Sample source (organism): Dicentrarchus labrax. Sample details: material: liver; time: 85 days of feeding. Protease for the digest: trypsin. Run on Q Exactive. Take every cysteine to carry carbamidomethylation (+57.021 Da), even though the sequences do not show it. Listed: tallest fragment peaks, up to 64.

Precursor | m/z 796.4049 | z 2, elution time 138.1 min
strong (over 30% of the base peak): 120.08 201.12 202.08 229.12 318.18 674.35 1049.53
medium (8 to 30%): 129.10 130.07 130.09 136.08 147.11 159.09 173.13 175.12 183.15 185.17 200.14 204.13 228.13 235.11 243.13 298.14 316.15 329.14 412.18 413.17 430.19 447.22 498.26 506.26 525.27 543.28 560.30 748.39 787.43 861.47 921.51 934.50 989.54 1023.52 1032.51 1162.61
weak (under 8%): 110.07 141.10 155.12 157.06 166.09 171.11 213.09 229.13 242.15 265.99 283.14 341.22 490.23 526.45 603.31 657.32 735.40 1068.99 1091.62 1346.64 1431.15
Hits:
1. DLSNLDFLNLENGK (99%)
Modifications: none
Chemical formula: C69H110N18O25
Calculated mass: 1590.7890 Da
Precursor mass error: +4.0 ppm
Share of listed intensity explained: 68%
Bond coverage: 12 of 13
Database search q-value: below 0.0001
Source protein: Insulin-like growth factor binding protein, acid labile subunit (A0A8C4ISS9)
Position in protein: 122-135
Observed mass: 1590.795 Da
Peak assignments: F immonium (120.08) | y1-H2O (129.10) | y1-NH3 (130.09) | y1 (147.11) | internal NL-CO (200.14) | a2 (201.12) | internal SN (202.08) | y2 (204.13) | internal NL (228.13) | b2 (229.12) | internal LE (243.13) | b3-H2O (298.14) | b3 (316.15) | y3 (318.18) | internal LNL (341.22) | b4-H2O (412.18) | b4-NH3 (413.17) | b4 (430.19) | y4 (447.22) | internal NLDF (490.23) | y9²⁺ (525.27) | b5 (543.28) | y5 (560.30) | y6-NH3 (657.32) | y6 (674.35) | y7 (787.43) | y8 (934.50) | b9 (1032.51) | y9 (1049.53) | y10 (1162.61)